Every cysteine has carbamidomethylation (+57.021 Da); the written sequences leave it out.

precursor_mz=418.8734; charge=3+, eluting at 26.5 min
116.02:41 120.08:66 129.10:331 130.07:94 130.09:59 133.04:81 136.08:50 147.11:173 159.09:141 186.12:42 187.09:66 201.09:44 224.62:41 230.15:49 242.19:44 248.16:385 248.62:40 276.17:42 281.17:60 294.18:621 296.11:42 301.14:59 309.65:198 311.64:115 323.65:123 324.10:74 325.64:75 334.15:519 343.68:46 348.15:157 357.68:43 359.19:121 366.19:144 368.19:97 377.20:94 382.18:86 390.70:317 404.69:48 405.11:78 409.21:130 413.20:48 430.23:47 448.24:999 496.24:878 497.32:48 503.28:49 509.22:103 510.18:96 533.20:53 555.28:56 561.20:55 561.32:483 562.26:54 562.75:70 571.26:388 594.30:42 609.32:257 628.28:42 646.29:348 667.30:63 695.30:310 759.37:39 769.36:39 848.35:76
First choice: LKDECLSDFK (99%)
Mods: only the fixed ones
Chemical formula: C54H87N13O19S
Monoisotopic mass: 1253.5962 Da
Neutral mass: 1253.598 Da
Stretches of unproven order: D3-E4
Ion assignments:
ion	m/z
immonium F	120.08
y1-H2O	129.10
y1-NH3	130.09
immonium C(cam)	133.04
y1	147.11
b2	242.19
y4²⁺	248.62
y2-H2O	276.17
y2	294.18
b5²⁺	323.65
int(DEC)	405.11
y3	409.21
y4	496.24
int(KDEC)	533.20
y9-H2O²⁺	562.26
y9-NH3²⁺	562.75
y9²⁺	571.26
y5	609.32
b5-H2O	628.28
b5	646.29
b6	759.37
y6	769.36

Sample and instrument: Recorded for this sample: run type: standard. The experiment used HCD for fragmentation. Origin: chemical peptide synthesis.